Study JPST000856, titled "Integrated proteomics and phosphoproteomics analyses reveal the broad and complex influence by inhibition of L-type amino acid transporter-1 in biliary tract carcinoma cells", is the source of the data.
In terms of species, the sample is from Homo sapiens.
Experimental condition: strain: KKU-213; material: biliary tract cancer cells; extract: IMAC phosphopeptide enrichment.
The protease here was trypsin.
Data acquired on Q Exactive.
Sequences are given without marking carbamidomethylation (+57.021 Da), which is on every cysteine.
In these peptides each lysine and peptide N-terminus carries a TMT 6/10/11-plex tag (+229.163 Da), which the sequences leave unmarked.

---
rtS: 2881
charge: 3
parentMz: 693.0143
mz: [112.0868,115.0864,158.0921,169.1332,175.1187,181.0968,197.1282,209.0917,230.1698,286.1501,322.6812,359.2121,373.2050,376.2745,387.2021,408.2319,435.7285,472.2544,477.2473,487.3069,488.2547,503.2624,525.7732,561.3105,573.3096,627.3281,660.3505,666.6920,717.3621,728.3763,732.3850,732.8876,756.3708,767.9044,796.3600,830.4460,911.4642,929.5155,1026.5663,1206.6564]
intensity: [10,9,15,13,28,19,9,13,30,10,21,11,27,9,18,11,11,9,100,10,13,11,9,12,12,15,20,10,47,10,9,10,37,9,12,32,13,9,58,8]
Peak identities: y1 +R 175.1187, y7 573.3096, y9 +GS 717.3621, y10 +L 830.4460, y11 +V 929.5155, y12 +P 1026.5663, b1 +E 359.2121, b2 +E 488.2547, b3²⁺ +R 322.6812, b4²⁺ +E 387.2021, b5²⁺ +P 435.7285, y1-NH3 158.0921, y3-NH3 286.1501, y14-H3PO4 1206.6564, b3-NH3 627.3281, b4-NH3 756.3708, b6-H3PO4²⁺ 477.2473, b7-H3PO4²⁺ 525.7732, b12-H3PO4²⁺ 732.3850, b13-H3PO4²⁺ 767.9044, int PV-CO 169.1332, int PV 197.1282, imm. R-NH3 112.0868, whole tag 230.1698, b12-H3PO4²⁺ M+1 732.8876
Shortlist: {"EEREPT[Phospho]PVLGSGAAAAGR": 0.99}
Modifications: phosphorylation on T6 | Chemical formula: C81[13C]4H143N25[15N]O32P | Theoretical neutral mass: 2076.0204 Da | Precursor mass error: +0.3 ppm | Bond coverage: 11 of 17 | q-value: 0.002 | Source protein: Lamina-associated polypeptide 2, isoform alpha (TMPO, P42166) | Position in protein: 69-86 | Protein's organism: Homo sapiens | Observed mass: 2076.021 Da | Order not shown by the fragments: G10-S11, G12-G17